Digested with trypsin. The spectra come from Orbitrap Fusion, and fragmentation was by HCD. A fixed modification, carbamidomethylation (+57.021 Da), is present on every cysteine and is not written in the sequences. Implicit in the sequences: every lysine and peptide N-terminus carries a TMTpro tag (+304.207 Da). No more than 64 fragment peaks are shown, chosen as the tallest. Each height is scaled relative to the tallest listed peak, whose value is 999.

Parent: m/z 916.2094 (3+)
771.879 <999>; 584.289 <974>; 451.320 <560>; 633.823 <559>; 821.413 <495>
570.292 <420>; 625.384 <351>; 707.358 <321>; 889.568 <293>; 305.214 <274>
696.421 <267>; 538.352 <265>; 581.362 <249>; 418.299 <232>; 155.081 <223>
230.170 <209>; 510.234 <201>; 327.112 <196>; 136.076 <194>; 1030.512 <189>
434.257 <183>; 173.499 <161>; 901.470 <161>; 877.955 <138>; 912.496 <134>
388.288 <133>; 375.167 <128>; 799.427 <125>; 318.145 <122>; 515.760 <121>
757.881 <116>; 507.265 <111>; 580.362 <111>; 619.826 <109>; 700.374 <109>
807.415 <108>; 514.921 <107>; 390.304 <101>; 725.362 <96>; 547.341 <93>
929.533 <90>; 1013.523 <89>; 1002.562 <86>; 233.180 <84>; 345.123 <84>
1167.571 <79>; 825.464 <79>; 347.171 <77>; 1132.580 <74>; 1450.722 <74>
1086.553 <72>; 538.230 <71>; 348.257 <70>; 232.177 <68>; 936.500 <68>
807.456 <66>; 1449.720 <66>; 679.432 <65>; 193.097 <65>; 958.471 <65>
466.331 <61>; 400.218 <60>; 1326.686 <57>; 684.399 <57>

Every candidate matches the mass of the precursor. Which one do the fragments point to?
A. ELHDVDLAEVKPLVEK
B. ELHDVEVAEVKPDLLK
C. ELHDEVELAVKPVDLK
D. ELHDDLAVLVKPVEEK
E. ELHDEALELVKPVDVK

Answer: A

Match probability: 0.99
Fragment annotation: 305.21 (tag ion), 400.22 (b4++), 434.26 (b1), 451.32 (y1), 507.27 (b6++), 547.34 (b2), 580.36 (y2), 679.43 (y3), 684.40 (b3), 799.43 (b4), 889.57 (y5), 929.53 (b11++), 1013.52 (b6), 1326.69 (b9)